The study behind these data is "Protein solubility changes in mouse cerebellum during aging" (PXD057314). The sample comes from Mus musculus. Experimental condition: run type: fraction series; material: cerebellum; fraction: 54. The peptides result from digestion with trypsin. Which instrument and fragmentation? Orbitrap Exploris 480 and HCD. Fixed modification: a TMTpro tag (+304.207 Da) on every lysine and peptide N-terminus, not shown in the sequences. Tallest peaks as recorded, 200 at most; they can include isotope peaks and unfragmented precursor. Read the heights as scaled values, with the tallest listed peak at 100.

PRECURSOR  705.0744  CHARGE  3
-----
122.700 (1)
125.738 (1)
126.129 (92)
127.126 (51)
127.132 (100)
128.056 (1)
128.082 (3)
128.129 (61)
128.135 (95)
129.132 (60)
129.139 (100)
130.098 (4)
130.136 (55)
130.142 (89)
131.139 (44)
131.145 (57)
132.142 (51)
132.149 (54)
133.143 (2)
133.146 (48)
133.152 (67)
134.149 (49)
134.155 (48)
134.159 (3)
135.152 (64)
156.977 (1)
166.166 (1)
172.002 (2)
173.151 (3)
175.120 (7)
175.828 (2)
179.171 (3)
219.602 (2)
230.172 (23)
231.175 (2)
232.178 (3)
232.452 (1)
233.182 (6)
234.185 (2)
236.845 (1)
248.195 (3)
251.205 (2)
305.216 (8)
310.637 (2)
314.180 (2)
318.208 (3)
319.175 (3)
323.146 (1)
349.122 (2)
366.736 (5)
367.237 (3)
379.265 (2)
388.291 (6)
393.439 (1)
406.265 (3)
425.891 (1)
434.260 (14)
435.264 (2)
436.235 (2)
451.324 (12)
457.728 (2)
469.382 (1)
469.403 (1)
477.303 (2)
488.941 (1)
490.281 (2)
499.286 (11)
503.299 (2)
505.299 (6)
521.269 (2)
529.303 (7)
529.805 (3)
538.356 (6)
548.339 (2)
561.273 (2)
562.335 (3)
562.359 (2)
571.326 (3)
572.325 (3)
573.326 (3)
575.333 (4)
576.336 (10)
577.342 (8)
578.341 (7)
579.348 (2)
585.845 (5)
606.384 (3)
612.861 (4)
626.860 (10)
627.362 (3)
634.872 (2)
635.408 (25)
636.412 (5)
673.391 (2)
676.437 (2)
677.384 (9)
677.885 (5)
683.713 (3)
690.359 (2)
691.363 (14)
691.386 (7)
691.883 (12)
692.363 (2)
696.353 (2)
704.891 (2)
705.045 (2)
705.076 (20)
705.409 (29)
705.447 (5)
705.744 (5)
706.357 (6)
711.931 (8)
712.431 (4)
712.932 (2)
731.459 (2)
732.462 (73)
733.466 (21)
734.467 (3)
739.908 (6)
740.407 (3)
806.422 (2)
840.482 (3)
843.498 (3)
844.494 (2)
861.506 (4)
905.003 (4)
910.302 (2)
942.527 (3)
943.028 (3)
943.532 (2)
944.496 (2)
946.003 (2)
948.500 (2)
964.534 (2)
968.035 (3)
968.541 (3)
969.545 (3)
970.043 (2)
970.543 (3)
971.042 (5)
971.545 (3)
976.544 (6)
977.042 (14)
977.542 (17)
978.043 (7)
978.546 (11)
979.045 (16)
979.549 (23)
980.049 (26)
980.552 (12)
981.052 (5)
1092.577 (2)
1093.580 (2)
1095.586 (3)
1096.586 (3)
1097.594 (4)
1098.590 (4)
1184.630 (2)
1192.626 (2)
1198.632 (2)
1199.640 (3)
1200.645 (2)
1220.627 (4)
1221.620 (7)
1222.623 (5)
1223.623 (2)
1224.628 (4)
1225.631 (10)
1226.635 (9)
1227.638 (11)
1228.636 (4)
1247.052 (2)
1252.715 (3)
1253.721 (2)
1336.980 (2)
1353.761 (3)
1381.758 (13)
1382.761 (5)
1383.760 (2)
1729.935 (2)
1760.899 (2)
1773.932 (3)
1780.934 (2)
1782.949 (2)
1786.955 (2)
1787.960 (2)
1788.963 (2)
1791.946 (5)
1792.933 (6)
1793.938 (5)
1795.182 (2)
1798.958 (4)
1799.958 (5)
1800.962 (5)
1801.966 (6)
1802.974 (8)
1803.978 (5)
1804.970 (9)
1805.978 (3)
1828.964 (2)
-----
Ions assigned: tag reporter (127.132) | tag reporter (129.139) | tag reporter (128.135) | tag reporter (126.129) | tag reporter (130.142) | y4 (732.462) | tag reporter (133.152) | tag reporter (135.152) | tag reporter (128.129) | tag reporter (129.132) | tag reporter (131.145) | tag reporter (130.136) | tag reporter (132.149) | tag reporter (127.126) | tag reporter (132.142) | tag reporter (134.149) | tag reporter (133.146) | tag reporter (134.155) | tag reporter (131.139) | parent+++ 13C (705.409) | y3 (635.408) | y4 13C (733.466) | parent+++ (705.076) | b1 (434.260) | b4 (691.363) | b7 (1381.758) | y1 (451.324) | b3 (576.336) | b6++ (626.860) | int DKE (677.384) | whole tag (305.216) | b3 13C (577.342) | y7++ (711.931) | b7++ (691.386) | b8++ (739.908) | y2 (538.356) | b2 (505.299) | parent+++ 13C2 (705.744) | y4++ (366.736) | y3 13C (636.412) | b7 13C (1382.761) | y7++ 13C (712.431) | y5 (861.506) | y5-H2O (843.498) | y4 13C2 (734.467) | b6++ 13C (627.362) | a1 (406.265) | a7 (1353.761) | y3++ (318.208) | y4++ 13C (367.237) | y10++ (840.482) | b8++ 13C (740.407) | tag reporter (134.159) | b6 (1252.715) | b5++ (562.335) | b4 13C (692.363) | a2 (477.303) | b7 13C2 (1383.760) | y7++ 13C2 (712.932) | b6 13C (1253.721) | y5-H2O 13C (844.494) | b1 13C (435.264) | int DKEE (806.422) | tag reporter (133.143) | a3 (548.339)
Ranking:
#1 EAADKEEPPSK [0.99]
Modifications: only the fixed ones | Molecular formula: C74[13C]21H156N16[15N]6O30 | Explained intensity: 73% | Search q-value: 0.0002 | Taxon: Mus musculus | Stretches of unproven order: none